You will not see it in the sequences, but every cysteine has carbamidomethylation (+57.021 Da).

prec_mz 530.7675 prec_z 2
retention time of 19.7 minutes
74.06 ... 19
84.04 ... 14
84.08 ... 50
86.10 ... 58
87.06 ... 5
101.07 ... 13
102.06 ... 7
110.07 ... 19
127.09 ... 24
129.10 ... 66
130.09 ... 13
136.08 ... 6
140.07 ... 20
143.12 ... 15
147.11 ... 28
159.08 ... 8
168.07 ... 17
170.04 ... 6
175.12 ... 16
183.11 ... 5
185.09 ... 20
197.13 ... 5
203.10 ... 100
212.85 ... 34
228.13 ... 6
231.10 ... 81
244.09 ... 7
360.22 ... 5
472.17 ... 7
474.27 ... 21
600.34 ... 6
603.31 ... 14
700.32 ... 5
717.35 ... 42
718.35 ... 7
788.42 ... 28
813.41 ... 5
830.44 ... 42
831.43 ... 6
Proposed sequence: TELNENNVK
Chance of being right: 0.99
Molecular formula: C43H73N13O18
Error: +0.7 ppm
Bonds covered: 6 of 8
Source protein: Uncharacterized protein (DPMN_188583, A0A9D4DSP6)
Taxon: Dreissena polymorpha
Residues the ladder does not order: T1-E2, N7-V8
Annotation:
ion	m/z
a1	74.06
imm(E-18)	84.04
imm(K-17)	84.08
imm(L/I)	86.10
imm(N)	87.06
imm(E)	102.06
y1-18	129.10
y1-17	130.09
y1	147.11
a2	203.10
int(LN)	228.13
b2	231.10
int(NE)	244.09
y3	360.22
y4	474.27
y5	603.31
y6-17	700.32
y6	717.35
y7-17	813.41
y7	830.44

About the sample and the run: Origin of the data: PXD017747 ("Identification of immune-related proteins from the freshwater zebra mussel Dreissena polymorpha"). Source species: Dreissena polymorpha. The proteins were cleaved with trypsin. Spectrometer: Q Exactive HF.